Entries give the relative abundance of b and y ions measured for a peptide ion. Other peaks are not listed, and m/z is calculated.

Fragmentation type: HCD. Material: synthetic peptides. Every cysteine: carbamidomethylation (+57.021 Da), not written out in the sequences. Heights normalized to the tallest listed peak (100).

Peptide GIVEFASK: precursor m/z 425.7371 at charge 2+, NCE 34
147.113 29 y1
171.113 53 b2
234.145 98 y2
270.181 2 b3
305.182 64 y3
340.684 3 y6(2+)
452.250 90 y4
581.293 77 y5
617.329 2 b6
680.361 100 y6

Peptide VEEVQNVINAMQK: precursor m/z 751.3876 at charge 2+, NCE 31
147.113 23 y1
229.118 100 b2
275.171 11 y2
358.161 100 b3
406.212 20 y3
457.229 19 b4
477.249 24 y4
523.277 10 y9(2+)
591.292 38 y5
699.331 10 b6
704.376 66 y6
798.399 2 b7
803.444 21 y7
917.487 35 y8
1045.546 33 y9
1096.563 6 b10
1144.614 20 y10
1273.657 53 y11

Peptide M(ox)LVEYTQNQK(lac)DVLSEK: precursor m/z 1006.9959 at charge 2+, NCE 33
147.113 19 y1
261.127 75 b2
276.155 9 y2
360.195 100 b3
363.187 45 y3
476.271 31 y4
489.238 24 b4
575.340 18 y5
652.301 4 b5
690.367 27 y6
890.483 26 y7
1018.542 10 y8
1123.509 4 b9
1132.584 22 y9
1260.643 14 y10
1361.691 34 y11
1524.754 27 y12
1653.797 19 y13
1752.865 8 y14

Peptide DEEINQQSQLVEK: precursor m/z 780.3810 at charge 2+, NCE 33
147.113 17 y1
245.077 100 b2
276.155 27 y2
374.119 96 b3
375.224 22 y3
480.261 1 y8(2+)
487.203 9 b4
488.308 18 y4
537.283 1 y9(2+)
601.246 2 b5
616.366 8 y5
703.398 36 y6
729.305 4 b6
831.457 24 y7
857.364 1 b7
959.516 18 y8
1073.559 58 y9
1186.643 13 y10
1315.685 3 y11

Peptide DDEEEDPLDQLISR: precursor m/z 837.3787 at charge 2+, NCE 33
175.119 12 y1
231.061 23 b2
262.151 18 y2
360.104 20 b3
375.235 10 y3
471.274 5 y8(2+)
488.319 7 y4
489.146 7 b4
616.378 20 y5
618.189 2 b5
731.405 17 y6
733.216 2 b6
844.489 7 y7
941.541 100 y8
943.353 1 b8
1056.568 29 y9
1185.611 20 y10
1186.438 2 b10
1314.654 6 y11

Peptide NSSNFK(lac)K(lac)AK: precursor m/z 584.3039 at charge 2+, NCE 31
147.113 60 y1
202.082 100 b2
218.150 36 y2
289.114 6 b3
309.695 1 y4(2+)
375.674 1 b6(2+)
383.229 6 y5(2+)
403.157 3 b4
418.266 71 y3
440.250 3 y6(2+)
483.766 3 y7(2+)
511.251 4 b8(2+)
550.226 12 b5
618.382 54 y4
750.342 1 b6
765.451 54 y5
879.493 43 y6
950.458 2 b7
966.525 60 y7
1053.557 14 y8

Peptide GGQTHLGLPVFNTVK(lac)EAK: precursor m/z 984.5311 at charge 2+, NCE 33
115.050 2 b2
147.113 12 y1
218.150 25 y2
243.109 8 b3
344.156 5 b4
347.193 17 y3
431.233 3 b9(2+)
481.215 52 b5
547.309 60 y4
594.299 63 b6
611.322 6 b12(2+)
646.377 16 y5
651.321 49 b7
661.846 8 b13(2+)
747.425 14 y6
764.405 72 b8
811.438 4 b15(2+)
812.956 10 y14(2+)
861.458 17 b9
861.468 17 y7
960.526 21 b10
1008.536 26 y8
1107.595 17 b11
1107.604 17 y9
1204.657 100 y10
1221.637 10 b12
1317.741 9 y11
1322.685 4 b13
1374.763 68 y12
1421.754 16 b14
1487.847 24 y13
1621.870 4 b15
1624.906 7 y14
1750.912 5 b16

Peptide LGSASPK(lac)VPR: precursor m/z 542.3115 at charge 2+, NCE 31
171.113 26 b2
175.119 5 y1
258.145 16 b3
272.172 29 y2
329.182 4 b4
334.708 38 y5(2+)
371.240 12 y3
378.224 19 y6(2+)
413.743 1 y7(2+)
416.214 4 b5
455.256 1 b9(2+)
457.259 3 y8(2+)
485.769 4 y9(2+)
571.356 6 y4
668.409 100 y5
713.383 1 b7
755.441 59 y6
812.451 1 b8
826.478 19 y7
909.504 1 b9
913.510 15 y8
970.532 31 y9

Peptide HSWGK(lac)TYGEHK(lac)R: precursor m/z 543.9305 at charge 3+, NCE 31
175.119 100 y1
225.098 50 b2
256.651 27 y3(2+)
334.661 15 b5(2+)
349.683 22 y5(2+)
375.235 32 y2
385.185 24 b6(2+)
411.178 5 b3
431.214 25 y6(2+)
466.717 1 b7(2+)
481.738 15 y7(2+)
512.294 38 y3
581.796 12 y8(2+)
610.307 14 y9(2+)
628.278 3 b10(2+)
641.337 16 y4
668.315 25 b5
698.358 74 y5
703.347 24 y10(2+)
728.336 2 b11(2+)
746.863 32 y11(2+)
769.363 26 b6
861.421 62 y6
932.426 4 b7
962.469 34 y7
1118.490 2 b9
1162.585 1 y8
1219.607 7 y9

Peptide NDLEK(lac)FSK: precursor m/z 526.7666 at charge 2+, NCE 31
147.113 40 y1
230.077 73 b2
234.145 42 y2
343.161 21 b3
355.690 1 y5(2+)
381.213 48 y3
410.198 3 b6(2+)
412.232 7 y6(2+)
472.204 6 b4
581.329 54 y4
710.372 100 y5
823.456 64 y6
938.483 18 y7

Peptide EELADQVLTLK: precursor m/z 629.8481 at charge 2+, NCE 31
147.113 50 y1
259.092 81 b2
260.197 30 y2
287.202 1 y5(2+)
351.231 3 y6(2+)
361.245 49 y3
372.177 14 b3
443.214 1 b4
474.329 53 y4
500.806 2 y9(2+)
558.241 7 b5
573.397 30 y5
701.456 22 y6
785.368 3 b7
816.483 100 y7
887.520 88 y8
1000.604 43 y9

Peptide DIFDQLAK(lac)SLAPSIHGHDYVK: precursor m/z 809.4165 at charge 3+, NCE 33
147.113 11 y1
229.118 45 b2
246.181 6 y2
331.169 3 y5(2+)
376.187 9 b3
409.245 11 y3
428.209 9 y7(2+)
484.751 2 y8(2+)
491.214 7 b4
524.271 5 y4
528.267 3 y9(2+)
576.793 35 y10(2+)
612.312 17 y11(2+)
619.272 8 b5
661.330 6 y5
668.854 5 y12(2+)
686.361 2 b12(2+)
712.370 16 y13(2+)
718.352 23 y6
732.356 7 b6
803.393 3 b7
812.428 15 y14(2+)
847.947 20 y15(2+)
855.411 26 y7
904.489 9 y16(2+)
968.495 6 y8
1003.509 2 b8
1026.031 7 y18(2+)
1055.527 8 y9
1090.542 1 b9
1099.566 7 y19(2+)
1152.580 100 y10
1223.617 33 y11
1336.701 13 y12
1423.733 23 y13
1623.849 4 y14
1694.886 3 y15